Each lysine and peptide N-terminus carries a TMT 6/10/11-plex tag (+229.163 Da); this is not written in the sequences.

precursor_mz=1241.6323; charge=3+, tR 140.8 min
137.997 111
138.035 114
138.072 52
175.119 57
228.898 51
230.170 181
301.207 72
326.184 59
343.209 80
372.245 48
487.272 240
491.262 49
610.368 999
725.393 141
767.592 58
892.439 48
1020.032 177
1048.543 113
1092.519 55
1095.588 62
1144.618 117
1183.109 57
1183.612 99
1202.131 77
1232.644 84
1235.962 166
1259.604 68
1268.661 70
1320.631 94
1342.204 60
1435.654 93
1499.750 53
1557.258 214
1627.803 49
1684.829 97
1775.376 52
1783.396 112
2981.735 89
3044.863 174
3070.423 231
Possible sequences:
1. AADANGYEALDDVFKGPTAVAFSNDDPVAPAR - highly likely, 90%
Share of listed intensity explained: 73%
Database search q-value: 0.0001
Protein: Large ribosomal subunit protein uL10 (rplJ, A0A0E3CQD1)
Position in protein: 64-95
Taxon: Lacticaseibacillus rhamnosus
Measured neutral mass: 3721.875 Da
Residues the ladder does not order: A4-Y7, E8-A9, L10-D11, V13-K15, P17-A19, A21-D25, P27-A29, P30-A31
Explained peaks:
610.368,y6+
487.272,b3+
1557.258,b26++
230.170,whole tag
1020.032,b15++
1235.962,precursor-NH3+++
725.393,y7+
1144.618,y20++
1048.543,b16++
1183.612,b19++ iso1
1684.829,y17+
1320.631,b11+
1435.654,b12+
1232.644,b20++
343.209,y3+
1202.131,y21++
301.207,b1+
1259.604,y12+
326.184,y3-NH3+
1183.109,b19++
175.119,y1+
1092.519,b9+
1499.750,b25++
1627.803,y16+
892.439,b7+
372.245,b2+

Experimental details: The sample was obtained from Lacticaseibacillus rhamnosus. Recorded for this sample: strain: BS-Pro-8 (KCTC 15876BP); material: bacterial vesicles (extracellular vesicles and cell-derived vesicles, pooled); method: TMT 6-plex, nano-LC C18, Orbitrap Exploris 480; tmt channels: extracellular vesicles and cell-derived vesicles. The proteins were cleaved with trypsin. Fragmentation: HCD.